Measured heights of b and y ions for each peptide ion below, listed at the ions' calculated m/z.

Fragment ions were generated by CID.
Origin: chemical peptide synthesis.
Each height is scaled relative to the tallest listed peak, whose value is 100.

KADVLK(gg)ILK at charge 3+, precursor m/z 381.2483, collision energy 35
130.602|22 y2^2
147.113|41 y1
187.144|2 y3^2
200.139|3 b2
260.197|66 y2
264.163|2 b5^2
308.213|21 y4^2
315.166|17 b3
364.755|10 y5^2
373.281|24 y3
385.232|23 b6^2
414.235|100 b4
441.774|35 b7^2
471.803|2 y7^2
498.316|51 b8^2
507.321|10 y8^2
527.319|66 b5
615.419|55 y4
728.503|2 y5
769.457|10 b6
882.541|5 b7

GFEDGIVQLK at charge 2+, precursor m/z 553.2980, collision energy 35
205.097|27 b2
260.197|18 y2
334.140|11 b3
388.255|47 y3
449.167|20 b4
451.253|22 y8^2
487.324|100 y4
506.188|7 b5
524.787|3 y9^2
600.408|12 y5
619.272|62 b6
657.429|37 y6
718.341|37 b7
772.456|65 y7
846.399|20 b8
901.499|63 y8
959.483|26 b9

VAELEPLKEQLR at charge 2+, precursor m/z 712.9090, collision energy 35
300.155|9 b3
413.239|6 b4
416.262|6 y3
442.272|12 y7^2
506.793|2 y8^2
542.282|5 b5
545.304|9 y4
563.335|16 y9^2
569.311|2 b10^2
625.853|2 b11^2
627.856|18 y10^2
639.335|2 b6
663.375|13 y11^2
673.399|9 y5
752.419|2 b7
786.483|3 y6
883.536|100 y7
1009.556|3 b9
1012.579|20 y8
1125.663|6 y9
1250.699|2 b11
1254.705|2 y10

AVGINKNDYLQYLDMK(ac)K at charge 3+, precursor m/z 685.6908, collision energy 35
228.134|3 b3
282.147|2 y4^2
292.182|2 b6^2
317.218|5 y2
338.689|2 y5^2
341.218|7 b4
349.203|1 b7^2
406.717|2 b8^2
420.220|7 y6^2
448.259|9 y3
455.261|4 b5
484.250|17 y7^2
488.248|8 b9^2
540.792|9 y8^2
544.790|41 b10^2
563.286|51 y4
583.356|5 b6
608.820|56 b11^2
622.323|10 y9^2
676.370|100 y5
679.837|9 y10^2
690.351|6 b12^2
697.399|3 b7
746.893|14 b13^2
800.906|6 y12^2
804.407|19 b14^2
812.426|8 b8
839.433|57 y6
857.927|12 y13^2
869.927|7 b15^2
914.469|11 y14^2
942.980|38 y15^2
954.980|15 b16^2
967.492|21 y7
975.489|15 b9
1080.576|3 y8
1088.573|22 b10
1216.632|5 b11
1243.639|1 y9

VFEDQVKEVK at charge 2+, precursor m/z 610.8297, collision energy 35
246.181|10 y2
247.144|11 b2
375.224|11 y3
376.187|5 b3
423.721|3 b7^2
488.243|23 b8^2
491.214|12 b4
503.319|12 y4
537.777|10 b9^2
561.295|45 y9^2
602.387|100 y5
619.272|4 b5
718.341|10 b6
730.446|14 y6
845.473|23 y7
846.436|10 b7
974.515|36 y8
975.478|38 b8
1074.547|33 b9
1121.584|3 y9

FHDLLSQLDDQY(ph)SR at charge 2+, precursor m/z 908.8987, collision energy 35
262.151|2 y2
285.135|14 b2
400.162|19 b3
421.214|1 b7^2
477.756|2 b8^2
488.692|3 y7^2
505.181|7 y3
513.246|22 b4
535.269|1 b9^2
552.721|3 y8^2
592.783|1 b10^2
626.330|42 b5
633.239|14 y4
652.780|5 y10^2
656.812|2 b11^2
709.322|4 y11^2
713.362|16 b6
748.266|38 y5
766.835|3 y12^2
778.327|7 b12^2
821.843|3 b13^2
835.365|19 y13^2
841.420|27 b7
863.293|47 y6
954.504|30 b8
976.377|39 y7
1069.531|25 b9
1104.436|5 y8
1184.558|24 b10
1191.468|100 y9
1304.552|28 y10
1312.617|9 b11
1417.636|23 y11
1532.663|30 y12
1555.646|5 b12
1642.678|4 b13
1669.722|4 y13

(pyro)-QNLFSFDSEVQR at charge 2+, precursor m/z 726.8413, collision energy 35
303.178|32 y2
339.166|34 b3
367.177|3 y6^2
402.246|43 y3
440.712|5 y7^2
484.228|3 y8^2
486.235|69 b4
531.289|27 y4
557.762|35 y9^2
573.267|30 b5
614.304|27 y10^2
618.321|59 y5
671.325|9 y11^2
733.348|50 y6
835.362|29 b7
880.416|62 y7
922.394|19 b8
967.448|100 y8
1051.437|19 b9
1114.516|18 y9
1150.505|41 b10
1227.600|1 y10
1278.564|14 b11

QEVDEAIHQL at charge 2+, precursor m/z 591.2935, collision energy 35
258.108|7 b2
260.160|8 y2
357.177|7 b3
397.219|100 y3
461.717|3 b8^2
462.743|10 y8^2
472.204|2 b4
510.303|32 y4
525.746|15 b9^2
581.341|31 y5
601.246|3 b5
672.284|2 b6
710.383|23 y6
785.368|10 b7
825.410|33 y7
922.427|4 b8
924.479|23 y8

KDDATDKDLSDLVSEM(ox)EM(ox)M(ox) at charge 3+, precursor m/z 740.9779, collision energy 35
313.089|3 y2
442.131|2 y3
445.199|1 b8^2
501.741|4 b9^2
531.241|2 b5
545.257|3 b10^2
589.167|5 y4
602.770|6 b11^2
646.268|3 b6
659.312|19 b12^2
708.846|100 b13^2
718.209|2 y5
752.362|3 b14^2
788.333|4 y13^2
805.241|31 y6
816.884|12 b15^2
889.390|1 b8
890.401|7 b16^2
896.370|2 y15^2
904.310|6 y7
931.889|2 y16^2
954.923|13 b17^2
989.402|1 y17^2
1017.394|3 y8
1028.440|31 b18^2
1046.916|2 y18^2
1132.421|1 y9
1219.453|2 y10
1317.617|2 b12

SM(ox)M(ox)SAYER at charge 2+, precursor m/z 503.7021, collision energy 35
175.119|5 y1
235.075|25 b2
304.162|13 y2
382.110|10 b3
386.668|4 y6^2
460.186|19 y7^2
467.225|27 y3
469.142|5 b4
538.262|15 y4
540.179|6 b5
625.294|44 y5
703.243|4 b6
772.329|100 y6
832.285|4 b7

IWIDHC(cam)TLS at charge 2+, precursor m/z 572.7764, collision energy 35
219.134|4 y2
300.171|26 b2
309.139|2 y5^2
413.255|18 b3
423.195|4 y7^2
463.713|55 b7^2
480.212|9 y4
516.234|11 y8^2
520.255|100 b8^2
528.282|14 b4
617.271|4 y5
665.341|5 b5
732.298|14 y6
825.371|4 b6
845.382|36 y7
926.419|62 b7
1031.462|1 y8
1039.503|11 b8

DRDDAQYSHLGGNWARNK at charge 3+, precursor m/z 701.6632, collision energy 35
251.598|3 b4^2
261.156|2 y2
272.135|3 b2
337.690|1 y5^2
387.162|8 b3
417.257|4 y3
423.222|2 y7^2
432.678|1 b7^2
451.733|3 y8^2
476.194|3 b8^2
488.294|7 y4
502.189|23 b4
508.275|12 y9^2
544.723|65 b9^2
573.226|7 b5
576.805|9 y10^2
601.265|23 b10^2
620.321|19 y11^2
629.776|20 b11^2
658.287|48 b12^2
674.373|13 y5
715.308|8 b13^2
765.882|2 y13^2
788.416|8 y6
801.400|34 y14^2
808.348|7 b14^2
843.866|7 b15^2
845.438|17 y7
858.914|8 y15^2
864.348|21 b7
902.459|100 y8
916.427|11 y16^2
921.917|8 b16^2
951.380|39 b8
978.938|4 b17^2
1015.543|36 y9
1088.439|9 b9
1152.602|4 y10
1201.523|1 b10
1239.634|2 y11

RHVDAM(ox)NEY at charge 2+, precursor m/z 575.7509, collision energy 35
294.167|4 b2
393.236|9 b3
420.693|7 b7^2
425.167|2 y3
485.214|100 b8^2
497.700|5 y8^2
508.263|7 b4
643.239|2 y5
726.335|9 b6
758.266|2 y6
840.378|5 b7
857.335|2 y7
969.421|2 b8